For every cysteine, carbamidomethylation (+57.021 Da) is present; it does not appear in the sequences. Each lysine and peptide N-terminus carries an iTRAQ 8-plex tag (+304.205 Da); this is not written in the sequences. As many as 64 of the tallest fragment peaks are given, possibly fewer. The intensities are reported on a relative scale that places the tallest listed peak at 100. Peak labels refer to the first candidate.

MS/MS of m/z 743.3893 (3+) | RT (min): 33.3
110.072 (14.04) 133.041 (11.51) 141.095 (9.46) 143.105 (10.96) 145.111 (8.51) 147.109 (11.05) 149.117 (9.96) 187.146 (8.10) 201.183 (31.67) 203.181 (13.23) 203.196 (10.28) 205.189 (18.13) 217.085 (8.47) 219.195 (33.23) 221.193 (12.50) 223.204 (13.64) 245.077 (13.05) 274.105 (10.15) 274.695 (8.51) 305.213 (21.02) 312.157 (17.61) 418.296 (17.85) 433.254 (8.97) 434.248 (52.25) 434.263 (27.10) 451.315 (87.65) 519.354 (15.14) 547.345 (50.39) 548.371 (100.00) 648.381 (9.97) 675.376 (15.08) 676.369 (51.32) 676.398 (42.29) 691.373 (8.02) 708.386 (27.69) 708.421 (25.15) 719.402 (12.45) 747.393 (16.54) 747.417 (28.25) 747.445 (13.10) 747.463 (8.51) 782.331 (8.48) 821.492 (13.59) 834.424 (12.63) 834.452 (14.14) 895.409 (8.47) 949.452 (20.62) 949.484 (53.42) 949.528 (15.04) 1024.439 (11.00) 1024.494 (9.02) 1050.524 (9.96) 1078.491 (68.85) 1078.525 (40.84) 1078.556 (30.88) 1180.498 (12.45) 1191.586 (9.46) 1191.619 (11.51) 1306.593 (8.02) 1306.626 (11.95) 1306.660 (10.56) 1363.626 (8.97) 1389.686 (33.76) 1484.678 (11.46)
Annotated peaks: 245.077 -> int DE, 274.105 -> int ASD, 305.213 -> intact tag, 434.248 -> b1, 451.315 -> y1, 519.354 -> a2, 547.345 -> b2, 548.371 -> y2, 648.381 -> a3, 676.369 -> b3, 691.373 -> y3-NH3, 747.417 -> b4, 821.492 -> y4, 834.452 -> b5, 949.484 -> b6, 1050.524 -> a7, 1078.525 -> b7, 1191.619 -> b8, 1306.626 -> b9, 1389.686 -> b10-H2O
Peptide: ELEASDELDTICPK, 99%
Modified residues: only the fixed ones
Molecular formula: C81[13C]14H158N22[15N]2O34S
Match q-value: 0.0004

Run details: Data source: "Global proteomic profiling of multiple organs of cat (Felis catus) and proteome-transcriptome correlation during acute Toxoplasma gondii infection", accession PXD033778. Species: Felis catus. Sample conditions: time: 7 days post-infection. Cleaved with trypsin. MS instrument: TripleTOF 5600.